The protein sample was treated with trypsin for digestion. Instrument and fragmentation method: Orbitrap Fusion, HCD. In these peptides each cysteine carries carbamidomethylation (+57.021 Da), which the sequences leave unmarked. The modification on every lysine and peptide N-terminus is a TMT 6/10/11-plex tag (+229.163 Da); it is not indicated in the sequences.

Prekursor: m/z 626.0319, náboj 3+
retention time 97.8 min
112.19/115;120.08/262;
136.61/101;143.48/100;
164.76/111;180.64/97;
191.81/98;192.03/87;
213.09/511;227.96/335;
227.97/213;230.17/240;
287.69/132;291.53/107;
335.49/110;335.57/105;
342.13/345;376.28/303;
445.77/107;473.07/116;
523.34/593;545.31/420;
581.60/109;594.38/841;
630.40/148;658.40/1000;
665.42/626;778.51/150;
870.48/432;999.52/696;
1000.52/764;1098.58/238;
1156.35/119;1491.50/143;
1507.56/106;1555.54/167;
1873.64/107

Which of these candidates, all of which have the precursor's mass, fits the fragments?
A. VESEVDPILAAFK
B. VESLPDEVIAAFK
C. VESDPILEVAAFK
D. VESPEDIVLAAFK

B, which is VESLPDEVIAAFK.

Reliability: secure
Assignments: 120.08 [imm F] | 213.09 [internal-PD] | 230.17 [whole tag] | 342.13 [internal-PDE] | 376.28 [y1] | 523.34 [y2] | 545.31 [b3] | 594.38 [y3] | 630.40 [a4] | 658.40 [b4] | 665.42 [y4] | 778.51 [y5] | 870.48 [b6] | 999.52 [b7] | 1000.52 [b7 13C] | 1098.58 [b8]